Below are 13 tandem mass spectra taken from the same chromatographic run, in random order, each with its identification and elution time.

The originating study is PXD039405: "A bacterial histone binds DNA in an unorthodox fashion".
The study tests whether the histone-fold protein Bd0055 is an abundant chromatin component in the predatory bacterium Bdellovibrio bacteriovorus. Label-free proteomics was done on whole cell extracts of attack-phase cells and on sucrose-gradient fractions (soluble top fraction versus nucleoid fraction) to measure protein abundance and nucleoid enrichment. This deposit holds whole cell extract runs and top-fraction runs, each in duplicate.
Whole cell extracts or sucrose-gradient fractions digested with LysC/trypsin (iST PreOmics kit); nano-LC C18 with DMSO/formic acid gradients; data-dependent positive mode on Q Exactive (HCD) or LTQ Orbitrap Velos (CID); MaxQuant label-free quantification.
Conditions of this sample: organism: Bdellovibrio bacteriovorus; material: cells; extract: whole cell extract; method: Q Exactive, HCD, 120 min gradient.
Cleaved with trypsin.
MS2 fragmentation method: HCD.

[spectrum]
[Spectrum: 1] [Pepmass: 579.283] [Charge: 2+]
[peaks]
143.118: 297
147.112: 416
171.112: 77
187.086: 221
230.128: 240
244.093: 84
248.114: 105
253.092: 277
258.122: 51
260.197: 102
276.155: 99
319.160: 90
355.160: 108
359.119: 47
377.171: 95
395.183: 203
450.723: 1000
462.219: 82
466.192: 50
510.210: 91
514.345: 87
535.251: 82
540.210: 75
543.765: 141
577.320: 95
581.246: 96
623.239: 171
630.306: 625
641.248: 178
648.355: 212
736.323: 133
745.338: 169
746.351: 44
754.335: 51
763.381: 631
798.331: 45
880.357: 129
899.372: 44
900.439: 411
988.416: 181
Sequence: AWHDASETIK 0.99
Fragment assignments:
* 147.112 = y1
* 230.128 = a2
* 253.092 = int HD
* 258.122 = b2
* 260.197 = y2
* 377.171 = b3-H2O
* 395.183 = b3
* 450.723 = y8 2+
* 510.210 = b4
* 535.251 = y9-NH3 2+
* 543.765 = y9 2+
* 577.320 = y5
* 581.246 = b5
* 648.355 = y6
* 746.351 = y7-NH3
* 763.381 = y7
* 880.357 = b8-H2O
* 900.439 = y8
Recorded at 47.1 min

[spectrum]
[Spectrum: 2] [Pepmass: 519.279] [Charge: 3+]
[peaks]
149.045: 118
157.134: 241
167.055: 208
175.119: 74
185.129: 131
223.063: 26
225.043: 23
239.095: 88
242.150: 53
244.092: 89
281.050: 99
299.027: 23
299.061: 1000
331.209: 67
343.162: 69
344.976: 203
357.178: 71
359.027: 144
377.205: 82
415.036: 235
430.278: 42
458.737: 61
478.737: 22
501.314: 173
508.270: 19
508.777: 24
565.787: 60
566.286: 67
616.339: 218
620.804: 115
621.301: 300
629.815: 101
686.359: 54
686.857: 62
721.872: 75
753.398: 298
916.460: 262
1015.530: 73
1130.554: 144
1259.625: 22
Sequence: LAIQDVYHDAVGVR 0.99
Fragment assignments:
* 157.134 = a2
* 175.119 = y1
* 185.129 = b2
* 242.150 = int IQ
* 244.092 = int QD
* 331.209 = y3
* 343.162 = int QDV
* 357.178 = int IQD
* 377.205 = y7 2+
* 430.278 = y4
* 458.737 = y8 2+
* 501.314 = y5
* 508.270 = y9 2+
* 565.787 = y10 2+
* 566.286 = y10 2+ isotope
* 616.339 = y6
* 620.804 = y11-H2O 2+
* 621.301 = y11-NH3 2+
* 629.815 = y11 2+
* 686.359 = y12 2+
* 686.857 = y12 2+ isotope
* 721.872 = y13 2+
* 753.398 = y7
* 916.460 = y8
* 1015.530 = y9
* 1130.554 = y10
Recorded at 102.0 min

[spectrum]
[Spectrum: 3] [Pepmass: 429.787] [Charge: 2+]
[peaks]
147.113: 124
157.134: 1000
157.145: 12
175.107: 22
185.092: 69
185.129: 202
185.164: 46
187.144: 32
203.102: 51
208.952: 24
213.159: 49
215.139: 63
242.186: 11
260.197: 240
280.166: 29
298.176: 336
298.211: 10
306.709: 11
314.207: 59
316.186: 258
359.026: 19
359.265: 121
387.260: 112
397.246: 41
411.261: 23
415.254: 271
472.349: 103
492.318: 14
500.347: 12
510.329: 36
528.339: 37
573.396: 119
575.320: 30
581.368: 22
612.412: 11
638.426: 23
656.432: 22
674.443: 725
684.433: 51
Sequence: AITTLVIK 0.99
Fragment assignments:
* 147.113 = y1
* 157.134 = a2
* 175.107 = int TT-CO
* 185.092 = int TT-H2O
* 185.129 = b2
* 185.164 = int LV-CO
* 187.144 = int IT-CO
* 203.102 = int TT
* 213.159 = int LV
* 215.139 = int IT
* 242.186 = y2-H2O
* 260.197 = y2
* 298.176 = int ITT-H2O
* 314.207 = int TLV
* 316.186 = int ITT
* 359.265 = y3
* 415.254 = int TTLV
* 472.349 = y4
* 573.396 = y5
* 581.368 = b6-H2O
* 656.432 = y6-H2O
* 674.443 = y6
Recorded at 80.7 min

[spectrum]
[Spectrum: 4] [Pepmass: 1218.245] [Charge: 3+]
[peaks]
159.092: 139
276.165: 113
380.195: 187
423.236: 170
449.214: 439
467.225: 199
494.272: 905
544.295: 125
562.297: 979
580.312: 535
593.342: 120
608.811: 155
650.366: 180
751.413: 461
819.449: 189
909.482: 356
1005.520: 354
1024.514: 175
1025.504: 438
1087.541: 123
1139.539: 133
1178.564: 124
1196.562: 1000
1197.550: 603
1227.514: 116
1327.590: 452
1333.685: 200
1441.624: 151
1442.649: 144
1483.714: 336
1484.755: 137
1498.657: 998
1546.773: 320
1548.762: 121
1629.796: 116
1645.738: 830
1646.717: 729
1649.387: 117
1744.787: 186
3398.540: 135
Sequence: ELHSIPAAWGTAVNVQSM(+15.99)VFGNMGDDSATGVAFTR 0.99
Fragment assignments:
* 159.092 = imm(W)
* 276.165 = y2
* 380.195 = b3
* 423.236 = y3
* 449.214 = b4-H2O
* 467.225 = b4
* 494.272 = y4
* 562.297 = b5-H2O
* 580.312 = b5
* 593.342 = y5
* 608.811 = b12-H2O 2+
* 650.366 = y6
* 751.413 = y7
* 819.449 = b8
* 909.482 = y9
* 1005.520 = b9
* 1024.514 = y10
* 1139.539 = y11
* 1178.564 = y12-H2O
* 1196.562 = y12
* 1327.590 = y13
* 1333.685 = b13
* 1441.624 = y14
* 1442.649 = b28-H2O 2+
* 1498.657 = y15
* 1546.773 = b15
* 1645.738 = y16
* 1744.787 = y17
Recorded at 129.5 min

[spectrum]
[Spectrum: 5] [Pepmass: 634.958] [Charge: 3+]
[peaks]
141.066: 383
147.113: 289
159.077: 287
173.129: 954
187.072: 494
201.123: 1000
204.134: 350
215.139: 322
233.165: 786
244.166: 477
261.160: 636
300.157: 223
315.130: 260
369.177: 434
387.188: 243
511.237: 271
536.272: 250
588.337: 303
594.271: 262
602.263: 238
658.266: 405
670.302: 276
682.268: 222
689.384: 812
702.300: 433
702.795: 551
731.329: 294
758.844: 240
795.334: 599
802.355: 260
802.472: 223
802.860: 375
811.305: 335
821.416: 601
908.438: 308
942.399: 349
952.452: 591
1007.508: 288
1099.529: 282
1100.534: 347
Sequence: ADLSIAENFFHM(+15.99)C(+57.02)FGK 0.99
Fragment assignments:
* 147.113 = y1
* 159.077 = a2
* 187.072 = b2
* 204.134 = y2
* 300.157 = b3
* 315.130 = int AEN
* 369.177 = b4-H2O
* 387.188 = b4
* 511.237 = y4
* 594.271 = y5-CH4SO
* 602.263 = y9 2+
* 658.266 = y5
* 670.302 = y11-CH4SO 2+
* 702.300 = y11 2+
* 731.329 = y6-CH4SO
* 758.844 = y12 2+
* 795.334 = y6
* 802.355 = y13 2+
* 802.860 = y13 2+ isotope
* 942.399 = y7
Likely also present: VALDHGVEMFITSLGSPK (3+, m/z 634.33): y2 244.166, y6 588.337, y7 689.384, y8 802.472, b8 821.416, b9 952.452, b10 1099.529
Recorded at 126.7 min

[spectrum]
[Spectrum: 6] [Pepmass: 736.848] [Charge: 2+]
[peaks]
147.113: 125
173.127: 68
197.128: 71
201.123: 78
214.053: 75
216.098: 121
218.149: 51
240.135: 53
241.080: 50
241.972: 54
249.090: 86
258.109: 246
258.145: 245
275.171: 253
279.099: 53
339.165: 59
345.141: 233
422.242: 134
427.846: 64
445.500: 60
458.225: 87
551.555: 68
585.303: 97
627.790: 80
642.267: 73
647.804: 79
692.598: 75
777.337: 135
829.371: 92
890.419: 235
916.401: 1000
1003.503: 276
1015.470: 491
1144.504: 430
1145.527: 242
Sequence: LSQEVSEDYFQK 0.99
Fragment assignments:
* 147.113 = y1
* 173.127 = a2
* 201.123 = b2
* 216.098 = int SQ
* 258.109 = int QE
* 258.145 = y2-NH3
* 275.171 = y2
* 279.099 = int DY
* 345.141 = int SQE
* 422.242 = y3
* 458.225 = b4
* 585.303 = y4
* 627.790 = y10-H2O 2+
* 829.371 = y6
* 916.401 = y7
* 1015.470 = y8
* 1144.504 = y9
Recorded at 81.4 min

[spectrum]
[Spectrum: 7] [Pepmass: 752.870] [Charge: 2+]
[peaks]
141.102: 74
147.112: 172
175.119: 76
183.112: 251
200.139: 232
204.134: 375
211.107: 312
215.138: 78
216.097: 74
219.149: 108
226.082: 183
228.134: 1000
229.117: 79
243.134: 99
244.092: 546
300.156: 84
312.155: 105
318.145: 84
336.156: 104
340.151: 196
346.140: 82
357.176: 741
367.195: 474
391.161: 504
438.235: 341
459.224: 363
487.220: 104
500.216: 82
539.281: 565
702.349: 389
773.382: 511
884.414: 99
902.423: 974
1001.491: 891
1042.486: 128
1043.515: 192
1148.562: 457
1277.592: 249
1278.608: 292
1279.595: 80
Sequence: INEFVEAYTAYGK 0.99
Fragment assignments:
* 147.112 = y1
* 200.139 = a2
* 204.134 = y2
* 211.107 = b2-NH3
* 216.097 = int NE-CO
* 226.082 = int NE-H2O
* 228.134 = b2
* 229.117 = int VE
* 244.092 = int NE
* 300.156 = int VEA
* 318.145 = int AYT-H2O
* 336.156 = int AYT
* 340.151 = b3-NH3
* 357.176 = b3
* 367.195 = y3
* 391.161 = int NEF
* 438.235 = y4
* 487.220 = b4-NH3
* 539.281 = y5
* 702.349 = y6
* 773.382 = y7
* 884.414 = y8-H2O
* 902.423 = y8
* 1001.491 = y9
* 1148.562 = y10
* 1277.592 = y11
Recorded at 106.7 min

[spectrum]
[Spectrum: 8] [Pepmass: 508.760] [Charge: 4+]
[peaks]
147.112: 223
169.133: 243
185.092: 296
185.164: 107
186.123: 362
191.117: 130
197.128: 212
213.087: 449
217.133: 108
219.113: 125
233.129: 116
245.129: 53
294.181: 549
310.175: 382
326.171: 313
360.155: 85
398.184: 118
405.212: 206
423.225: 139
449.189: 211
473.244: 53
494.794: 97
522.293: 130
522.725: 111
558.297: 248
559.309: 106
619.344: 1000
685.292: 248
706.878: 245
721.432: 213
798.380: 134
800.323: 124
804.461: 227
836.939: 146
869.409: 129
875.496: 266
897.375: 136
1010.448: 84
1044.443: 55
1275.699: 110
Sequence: FPDPYHSAELAGKPVEFK 0.99
Fragment assignments:
* 147.112 = y1
* 169.133 = int PV-CO
* 185.092 = int PD-CO
* 186.123 = int GK
* 197.128 = int PV
* 213.087 = int PD
* 217.133 = a2
* 245.129 = b2
* 294.181 = y2
* 310.175 = y5 2+
* 326.171 = int PVE
* 360.155 = b3
* 398.184 = int PYH
* 405.212 = y3-H2O
* 423.225 = y3
* 494.794 = y9 2+
* 522.293 = y4
* 522.725 = b9 2+
* 558.297 = y15 3+
* 559.309 = y10 2+
* 619.344 = y5
* 685.292 = int PYHSAE
* 706.878 = y13 2+
* 804.461 = y7
* 836.939 = y15 2+
* 875.496 = y8
* 1044.443 = b9
* 1275.699 = y12
Recorded at 93.0 min

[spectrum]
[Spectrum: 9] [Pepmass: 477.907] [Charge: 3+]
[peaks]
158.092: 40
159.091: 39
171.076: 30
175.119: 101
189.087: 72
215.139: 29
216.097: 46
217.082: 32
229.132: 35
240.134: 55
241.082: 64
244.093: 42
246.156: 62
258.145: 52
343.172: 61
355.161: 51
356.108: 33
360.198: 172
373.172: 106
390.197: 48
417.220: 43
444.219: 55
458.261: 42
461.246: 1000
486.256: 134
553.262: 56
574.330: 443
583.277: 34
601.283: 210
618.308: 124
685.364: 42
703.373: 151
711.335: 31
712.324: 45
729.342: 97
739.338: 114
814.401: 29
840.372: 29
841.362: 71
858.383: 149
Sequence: KEDIDQEITNAR 0.99
Fragment assignments:
* 158.092 = y1-NH3
* 175.119 = y1
* 215.139 = int IT
* 216.097 = int TN
* 229.132 = y2-NH3
* 240.134 = b2-H2O
* 244.093 = int DQ
* 246.156 = y2
* 258.145 = b2
* 343.172 = y3-NH3
* 355.161 = b3-H2O
* 360.198 = y3
* 373.172 = b3
* 444.219 = y4-NH3
* 458.261 = a4
* 461.246 = y4
* 486.256 = b4
* 574.330 = y5
* 583.277 = b5-H2O
* 601.283 = b5
* 685.364 = y6-H2O
* 703.373 = y6
* 711.335 = b6-H2O
* 729.342 = b6
* 814.401 = y7-NH3
* 840.372 = b7-H2O
* 841.362 = b7-NH3
* 858.383 = b7
Recorded at 57.0 min

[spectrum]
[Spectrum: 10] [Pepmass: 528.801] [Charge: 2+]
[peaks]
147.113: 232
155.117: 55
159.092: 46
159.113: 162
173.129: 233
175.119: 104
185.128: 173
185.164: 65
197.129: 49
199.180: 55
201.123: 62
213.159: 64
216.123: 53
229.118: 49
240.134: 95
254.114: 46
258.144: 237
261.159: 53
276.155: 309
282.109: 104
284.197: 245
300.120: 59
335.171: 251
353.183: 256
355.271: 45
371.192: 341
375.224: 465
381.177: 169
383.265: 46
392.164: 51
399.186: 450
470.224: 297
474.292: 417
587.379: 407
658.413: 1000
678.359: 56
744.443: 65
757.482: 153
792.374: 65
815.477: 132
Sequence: (-17.03)-QSTVALVVEK 0.99
Fragment assignments:
* 147.113 = y1
* 173.129 = int TV-CO
* 185.128 = int AL
* 185.164 = int LV-CO
* 201.123 = int TV
* 213.159 = int LV
* 229.118 = int VE
* 258.144 = y2-H2O
* 276.155 = y2
* 282.109 = b3-H2O
* 284.197 = int VAL
* 300.120 = b3
* 371.192 = a4
* 375.224 = y3
* 381.177 = b4-H2O
* 383.265 = int VALV
* 399.186 = b4
* 470.224 = b5
* 474.292 = y4
* 587.379 = y5
* 658.413 = y6
* 757.482 = y7
Recorded at 105.5 min

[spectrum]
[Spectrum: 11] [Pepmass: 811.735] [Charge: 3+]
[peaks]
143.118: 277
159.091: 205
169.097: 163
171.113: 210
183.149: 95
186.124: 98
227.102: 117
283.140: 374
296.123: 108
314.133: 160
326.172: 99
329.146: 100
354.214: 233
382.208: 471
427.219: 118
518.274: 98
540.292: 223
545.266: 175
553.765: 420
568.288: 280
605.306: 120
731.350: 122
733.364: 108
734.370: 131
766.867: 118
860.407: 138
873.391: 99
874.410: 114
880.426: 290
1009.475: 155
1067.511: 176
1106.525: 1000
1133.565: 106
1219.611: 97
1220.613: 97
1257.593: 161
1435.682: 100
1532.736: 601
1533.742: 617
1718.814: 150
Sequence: AVYPANVWPSELPEFQSHFSK 0.99
Fragment assignments:
* 143.118 = a2
* 159.091 = imm(W)
* 169.097 = int PA
* 171.113 = b2
* 227.102 = int PE
* 283.140 = int PAN
* 296.123 = int PSE-H2O
* 314.133 = int PSE
* 382.208 = int PANV
* 427.219 = int PSEL
* 518.274 = y4
* 553.765 = y9 2+
* 568.288 = int PANVW
* 605.306 = y5
* 733.364 = y6
* 766.867 = y13 2+
* 880.426 = y7
* 1009.475 = y8
* 1106.525 = y9
* 1219.611 = y10
* 1220.613 = y10 isotope
* 1435.682 = y12
* 1532.736 = y13
* 1533.742 = y13 isotope
* 1718.814 = y14
Recorded at 123.3 min

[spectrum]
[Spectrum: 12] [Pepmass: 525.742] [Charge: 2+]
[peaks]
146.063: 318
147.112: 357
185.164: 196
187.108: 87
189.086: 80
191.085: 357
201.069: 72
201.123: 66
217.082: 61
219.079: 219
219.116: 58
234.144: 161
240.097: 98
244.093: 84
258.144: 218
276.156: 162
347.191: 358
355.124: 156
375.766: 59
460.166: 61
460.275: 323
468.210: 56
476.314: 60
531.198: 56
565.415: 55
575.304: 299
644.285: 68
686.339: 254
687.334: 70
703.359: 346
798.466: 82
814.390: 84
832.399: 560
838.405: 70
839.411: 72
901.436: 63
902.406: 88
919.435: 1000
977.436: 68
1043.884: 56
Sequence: MSEQDLAEK 0.99
Fragment assignments:
* 147.112 = y1
* 189.086 = int SE-CO
* 191.085 = a2
* 201.069 = b2-H2O
* 217.082 = int SE
* 219.079 = b2
* 244.093 = int QD
* 258.144 = y2-H2O
* 276.156 = y2
* 347.191 = y3
* 460.166 = int SEQD
* 460.275 = y4
* 575.304 = y5
* 686.339 = y6-NH3
* 703.359 = y6
* 814.390 = y7-H2O
* 832.399 = y7
* 901.436 = y8-H2O
* 902.406 = y8-NH3
* 919.435 = y8
Recorded at 50.1 min

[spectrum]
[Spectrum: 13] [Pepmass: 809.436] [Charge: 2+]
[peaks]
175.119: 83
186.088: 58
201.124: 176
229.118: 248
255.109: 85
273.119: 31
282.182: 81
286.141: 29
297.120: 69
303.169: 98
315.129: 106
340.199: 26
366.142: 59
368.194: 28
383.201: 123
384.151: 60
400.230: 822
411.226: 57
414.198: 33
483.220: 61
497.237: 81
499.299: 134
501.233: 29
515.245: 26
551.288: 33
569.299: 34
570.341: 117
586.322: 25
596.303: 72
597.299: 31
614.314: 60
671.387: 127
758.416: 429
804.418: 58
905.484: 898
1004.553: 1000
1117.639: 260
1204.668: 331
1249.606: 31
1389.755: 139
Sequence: VEGQSIVFSTAVPAGR 0.99
Fragment assignments:
* 175.119 = y1
* 186.088 = int GQ
* 201.124 = a2
* 229.118 = b2
* 255.109 = int GQS-H2O
* 273.119 = int GQS
* 286.141 = b3
* 297.120 = int EGQ-H2O
* 315.129 = int EGQ
* 383.201 = y4-NH3
* 400.230 = y4
* 414.198 = b4
* 483.220 = b5-H2O
* 499.299 = y5
* 501.233 = b5
* 570.341 = y6
* 586.322 = a6
* 596.303 = b6-H2O
* 614.314 = b6
* 671.387 = y7
* 758.416 = y8
* 905.484 = y9
* 1004.553 = y10
* 1117.639 = y11
* 1204.668 = y12
* 1389.755 = y14
Recorded at 99.5 min